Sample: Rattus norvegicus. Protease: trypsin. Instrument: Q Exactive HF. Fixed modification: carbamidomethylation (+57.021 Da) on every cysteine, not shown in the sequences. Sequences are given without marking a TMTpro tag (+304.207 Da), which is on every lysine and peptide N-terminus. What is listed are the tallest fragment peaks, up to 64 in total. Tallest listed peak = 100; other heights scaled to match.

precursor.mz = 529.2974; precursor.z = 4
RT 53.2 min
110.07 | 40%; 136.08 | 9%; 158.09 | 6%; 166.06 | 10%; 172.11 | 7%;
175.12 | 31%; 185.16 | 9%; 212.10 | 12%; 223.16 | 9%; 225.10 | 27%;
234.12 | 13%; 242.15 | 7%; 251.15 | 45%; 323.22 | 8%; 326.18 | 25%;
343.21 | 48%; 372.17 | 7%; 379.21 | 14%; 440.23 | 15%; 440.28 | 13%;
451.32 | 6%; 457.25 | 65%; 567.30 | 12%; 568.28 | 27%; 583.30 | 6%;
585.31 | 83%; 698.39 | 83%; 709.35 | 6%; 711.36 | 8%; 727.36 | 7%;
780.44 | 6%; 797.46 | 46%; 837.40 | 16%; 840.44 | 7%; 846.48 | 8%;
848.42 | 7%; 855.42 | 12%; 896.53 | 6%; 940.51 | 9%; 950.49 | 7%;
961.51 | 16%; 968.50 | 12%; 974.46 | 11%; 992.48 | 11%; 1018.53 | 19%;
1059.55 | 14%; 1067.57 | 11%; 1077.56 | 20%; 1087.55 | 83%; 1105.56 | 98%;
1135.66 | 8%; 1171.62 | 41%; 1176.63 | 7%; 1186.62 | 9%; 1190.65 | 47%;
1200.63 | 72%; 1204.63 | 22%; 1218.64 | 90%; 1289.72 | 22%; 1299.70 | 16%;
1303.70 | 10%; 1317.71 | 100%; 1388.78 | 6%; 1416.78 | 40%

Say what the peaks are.
175.12 y1 +R
343.21 y3 +PA
172.11 y3^2
457.25 y4 +N
585.31 y5 +Q
698.39 y6 +I
797.46 y7 +V
896.53 y8 +V
846.48 b4
961.51 b5 +D
1018.53 b6 +G
1105.56 b7 +S
1218.64 b8 +I
1317.71 b9 +V
1416.78 b10 +V
158.09 y1-17
326.18 y3-17
440.23 y4-17
568.28 y5-17
780.44 y7-17
1135.66 y11-18
1087.55 b7-18
1200.63 b8-18
1299.70 b9-18
1077.56 a7
1190.65 a8
1289.72 a9
1388.78 a10
212.10 int. NP
242.15 int. IQ
110.07 immonium H
136.08 immonium Y

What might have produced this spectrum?
LHQYDGSIVVIQNPAR
Est. probability: 99%

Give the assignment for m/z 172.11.
The annotation at m/z 172.11 is y3^2, which stands for the last 3 residues (PAR), charge 2+.

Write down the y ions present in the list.
y1, y3, y4, y5, y6, y7 and y8.

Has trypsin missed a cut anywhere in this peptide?
Zero.

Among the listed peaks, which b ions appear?
b4, b5, b6, b7, b8, b9 and b10.